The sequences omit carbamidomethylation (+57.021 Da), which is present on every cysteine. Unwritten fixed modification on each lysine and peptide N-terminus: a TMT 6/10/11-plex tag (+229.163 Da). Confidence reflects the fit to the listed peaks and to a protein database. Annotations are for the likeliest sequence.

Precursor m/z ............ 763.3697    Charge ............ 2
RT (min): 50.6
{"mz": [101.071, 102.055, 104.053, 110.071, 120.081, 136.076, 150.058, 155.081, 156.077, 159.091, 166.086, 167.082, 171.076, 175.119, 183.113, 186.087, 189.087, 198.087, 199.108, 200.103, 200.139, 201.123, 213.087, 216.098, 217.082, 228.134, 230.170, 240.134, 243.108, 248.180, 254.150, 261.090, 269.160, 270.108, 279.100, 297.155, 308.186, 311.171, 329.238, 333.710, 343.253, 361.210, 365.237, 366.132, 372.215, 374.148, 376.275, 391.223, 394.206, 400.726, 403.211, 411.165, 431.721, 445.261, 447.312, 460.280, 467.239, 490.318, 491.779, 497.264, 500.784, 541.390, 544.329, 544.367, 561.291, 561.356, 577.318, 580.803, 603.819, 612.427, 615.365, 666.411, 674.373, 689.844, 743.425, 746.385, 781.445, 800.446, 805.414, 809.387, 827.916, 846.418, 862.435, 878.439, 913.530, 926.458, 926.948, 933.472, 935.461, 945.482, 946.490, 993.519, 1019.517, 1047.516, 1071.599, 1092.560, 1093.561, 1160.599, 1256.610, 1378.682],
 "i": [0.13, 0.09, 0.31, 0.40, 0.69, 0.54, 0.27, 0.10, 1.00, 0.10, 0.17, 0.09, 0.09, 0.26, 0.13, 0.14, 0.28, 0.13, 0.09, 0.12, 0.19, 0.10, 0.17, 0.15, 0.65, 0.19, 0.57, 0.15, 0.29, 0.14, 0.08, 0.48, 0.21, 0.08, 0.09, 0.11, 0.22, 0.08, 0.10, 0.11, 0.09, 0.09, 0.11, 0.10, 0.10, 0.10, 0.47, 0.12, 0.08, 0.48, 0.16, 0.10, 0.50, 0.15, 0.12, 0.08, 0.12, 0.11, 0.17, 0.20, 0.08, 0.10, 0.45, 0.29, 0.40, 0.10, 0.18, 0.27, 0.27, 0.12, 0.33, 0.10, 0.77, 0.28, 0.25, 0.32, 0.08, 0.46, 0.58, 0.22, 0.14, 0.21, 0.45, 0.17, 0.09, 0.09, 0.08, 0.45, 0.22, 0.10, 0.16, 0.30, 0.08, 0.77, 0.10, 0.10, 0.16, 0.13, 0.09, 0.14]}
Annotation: y1 +M at 150.058, y2 +E at 279.100, y3 +S at 366.132, b1 +M at 361.210, b3 +AE at 561.291, b4 +I at 674.373, b5 +M at 805.414, b6 +G at 862.435, b7 +A at 933.472, b8 +N at 1047.516, b9 +I at 1160.599, y2-H2O at 261.090, a8 at 1019.517, internal-GAN at 243.108, internal-MGAN at 374.148, immonium E at 102.055, immonium M at 104.053, intact tag at 230.170
Match: MAEIMGANISEM
Confidence: secure, 99%
Close rivals: nothing close
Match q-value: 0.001; Protein: Iron-containing alcohol dehydrogenase (DQK91_21595, A0A6P1Z9T4); Species: Oceanidesulfovibrio marinus; Peptide ends: one end was not made by the enzyme

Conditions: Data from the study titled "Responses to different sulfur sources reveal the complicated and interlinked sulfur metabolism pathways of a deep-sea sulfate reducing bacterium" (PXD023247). Sample: Oceanidesulfovibrio marinus. Sample conditions: run type: fraction series; strain: CS1; material: cells. Protein digestion was performed with trypsin. Setup: Q Exactive Plus, HCD.